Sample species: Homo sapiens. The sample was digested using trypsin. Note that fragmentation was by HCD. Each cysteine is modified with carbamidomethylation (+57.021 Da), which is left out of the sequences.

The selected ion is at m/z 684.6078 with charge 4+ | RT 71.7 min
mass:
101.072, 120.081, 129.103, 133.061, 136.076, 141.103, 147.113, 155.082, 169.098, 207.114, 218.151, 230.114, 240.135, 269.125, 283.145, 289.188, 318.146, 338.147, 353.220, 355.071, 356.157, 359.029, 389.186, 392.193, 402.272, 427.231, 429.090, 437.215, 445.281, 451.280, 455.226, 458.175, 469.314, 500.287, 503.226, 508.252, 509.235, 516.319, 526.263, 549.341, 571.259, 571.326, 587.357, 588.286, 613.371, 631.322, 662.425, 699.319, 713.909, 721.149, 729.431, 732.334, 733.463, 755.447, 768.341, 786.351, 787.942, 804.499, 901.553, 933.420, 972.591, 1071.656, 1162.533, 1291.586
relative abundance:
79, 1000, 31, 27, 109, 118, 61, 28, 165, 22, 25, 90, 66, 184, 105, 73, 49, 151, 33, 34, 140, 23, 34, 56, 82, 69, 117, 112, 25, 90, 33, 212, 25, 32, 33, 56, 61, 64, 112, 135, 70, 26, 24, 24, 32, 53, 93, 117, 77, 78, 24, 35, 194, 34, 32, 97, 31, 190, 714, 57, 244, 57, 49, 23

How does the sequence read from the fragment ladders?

The precursor at m/z 684.6078 with charge 4+ has a neutral mass of 2734.402 Da.

y series, read from the C-terminus, beginning at water plus a proton (19.018):
y1 147.113: +128.095 = K
y2 218.151: +71.038 = A
y3 289.188: +71.037 = A
y4 402.272: +113.084 = L/I
y5 549.341: +147.069 = F
y6 662.425: +113.084 = L/I
y7 733.463: +71.038 = A
y8 804.499: +71.036 = A
y9 901.553: +97.054 = P
y10 972.591: +71.038 = A
y11 1071.656: +99.065 = V
Gap between the last y ion and the whole peptide (MH+): 1663.75 = an unread stretch

b fragments, read from the N-terminus, starting with one proton (1.007):
b(n) 458.175: +457.168 = an unread stretch
b(n) 571.259: +113.084 = L/I
b(n) 699.319: +128.060 = Q
b(n) 786.351: +87.032 = S
b(n) 933.420: +147.069 = F
b(n) 1162.533: +229.113 = a gap that fits Q + T (order open)

Joining the ladders at b 1162.533 and y 1071.656: 502.23 = an unread stretch

From these steps alone: [457.168 Da]LQSF[229.113 Da][502.23 Da]VAPAALFLAAK. L is written for L/I.

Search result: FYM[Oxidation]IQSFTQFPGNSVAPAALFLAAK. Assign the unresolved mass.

- FYM[Oxidation]: calculated 457.167, observed 457.168
- TQ: calculated 229.106, observed 229.113
- FPGNS: calculated 502.218, observed 502.23
Its calculated mass is 2734.383 Da, and the precursor gives 2734.402.

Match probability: 99%
Fragment ions:
y1: 147.11
y2: 218.15
y3: 289.19
y4: 402.27
y5: 549.34
y6: 662.43
y7: 733.46
y8: 804.50
y9: 901.55
y9 2+: 451.28
y10: 972.59
y11: 1071.66
y15 2+: 713.91
b3: 458.18
b4: 571.26
b5: 699.32
b6: 786.35
b7: 933.42
b9: 1162.53
y1-H2O: 129.10
b6-H2O: 768.34
b10-H2O: 1291.59
a2: 283.15
internal-AP-CO: 141.10
internal-PG: 155.08
internal-AP: 169.10
internal-TQ: 230.11
internal-APA: 240.14
internal-PGN: 269.13
internal-PAAL: 353.22
internal-PGNS: 356.16
internal-M[Oxidation]IQ: 389.19
internal-ALFL: 445.28
internal-PGNSV: 455.23
internal-PAALF: 500.29
internal-PGNSVA: 526.26
internal-PAALFL: 613.37
imm. Q: 101.07
imm. F: 120.08
imm. Y: 136.08